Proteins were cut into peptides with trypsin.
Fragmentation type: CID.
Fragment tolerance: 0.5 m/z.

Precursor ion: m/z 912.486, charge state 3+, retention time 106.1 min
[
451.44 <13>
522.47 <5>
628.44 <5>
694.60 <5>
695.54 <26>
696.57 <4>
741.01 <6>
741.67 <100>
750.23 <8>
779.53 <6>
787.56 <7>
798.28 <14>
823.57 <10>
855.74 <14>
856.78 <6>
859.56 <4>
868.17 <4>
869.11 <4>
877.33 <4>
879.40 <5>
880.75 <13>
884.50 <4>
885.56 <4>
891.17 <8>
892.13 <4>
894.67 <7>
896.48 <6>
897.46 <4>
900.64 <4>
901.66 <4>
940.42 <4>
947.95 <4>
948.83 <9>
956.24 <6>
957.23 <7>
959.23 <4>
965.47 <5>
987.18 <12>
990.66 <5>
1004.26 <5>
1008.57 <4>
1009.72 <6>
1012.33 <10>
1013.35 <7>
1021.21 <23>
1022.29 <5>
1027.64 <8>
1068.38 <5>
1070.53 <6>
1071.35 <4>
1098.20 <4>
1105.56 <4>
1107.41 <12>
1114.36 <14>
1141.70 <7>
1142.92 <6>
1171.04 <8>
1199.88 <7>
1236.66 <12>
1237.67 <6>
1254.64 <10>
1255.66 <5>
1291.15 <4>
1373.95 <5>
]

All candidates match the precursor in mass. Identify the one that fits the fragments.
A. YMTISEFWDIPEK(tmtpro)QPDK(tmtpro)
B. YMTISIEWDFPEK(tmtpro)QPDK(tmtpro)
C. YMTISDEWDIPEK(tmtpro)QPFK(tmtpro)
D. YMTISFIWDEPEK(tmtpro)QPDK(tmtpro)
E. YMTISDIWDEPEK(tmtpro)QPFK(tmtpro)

YMTISDEWDIPEK(tmtpro)QPFK(tmtpro), choice C. In terms of matched b and y ions, the counts are 5 for A, 6 for B, 17 for C, 7 for D and 15 for E.

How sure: very strong
Marked peaks:
451.44 y1
695.54 y3
696.57 y3 13C
741.67 y7^2
798.28 y8^2
823.57 y4
855.74 y9^2
948.83 y10^2
957.23 b13^2
1012.33 b14-18^2
1021.21 b14^2
1114.36 y13^2
1236.66 b10-18
1237.67 b10-18 13C
1254.64 b10
1255.66 b10 13C